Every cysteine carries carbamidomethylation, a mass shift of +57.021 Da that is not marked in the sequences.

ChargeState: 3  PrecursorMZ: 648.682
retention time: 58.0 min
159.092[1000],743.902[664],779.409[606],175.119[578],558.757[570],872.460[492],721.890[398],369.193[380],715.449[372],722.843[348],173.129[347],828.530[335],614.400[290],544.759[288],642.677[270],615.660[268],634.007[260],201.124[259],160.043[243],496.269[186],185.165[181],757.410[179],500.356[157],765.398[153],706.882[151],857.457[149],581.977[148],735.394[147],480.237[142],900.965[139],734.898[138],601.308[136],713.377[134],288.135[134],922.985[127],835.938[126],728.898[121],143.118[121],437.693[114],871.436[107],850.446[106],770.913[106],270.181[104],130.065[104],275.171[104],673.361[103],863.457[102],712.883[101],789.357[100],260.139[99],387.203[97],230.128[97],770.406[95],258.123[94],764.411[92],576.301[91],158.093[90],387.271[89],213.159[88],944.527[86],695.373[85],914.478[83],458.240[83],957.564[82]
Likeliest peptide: VTWAPPPSIELTNLLVR, carrying a calcium ion in place of two protons (+37.947 Da) at an undetermined site (good)
Protein: Fibronectin (Fn1, P11276)
Location: 1375-1391
Organism: Mus musculus
Neutral mass: 1943.024 Da
Fragment ions:
158.093 y(1)-NH3
159.092 imm W
173.129 a(2)
175.119 y(1)
185.165 internal-LV-CO
201.124 b(2)
213.159 internal-LV
230.128 internal-WA-CO
258.123 internal-WA
260.139 internal-TW-CO
288.135 internal-TW
369.193 b(3)-H2O
387.203 b(3)
387.271 y(3)
458.240 b(4)
500.356 y(4)
581.977 y(15)+++
614.400 y(5)
615.660 y(16)+++
642.677 precursor-H2O+++
695.373 y(12)++
715.449 y(6)
734.898 y(13)-H2O++
735.394 y(13)-NH3++
743.902 y(13)++
770.913 y(14)-NH3++
828.530 y(7)
863.457 y(15)-H2O++
872.460 y(15)++
914.478 y(16)-NH3++
922.985 y(16)++

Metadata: The sample under study is from Mus musculus. The digestion used trypsin. Mass spectrometer: Q Exactive. Fragmentation method: HCD.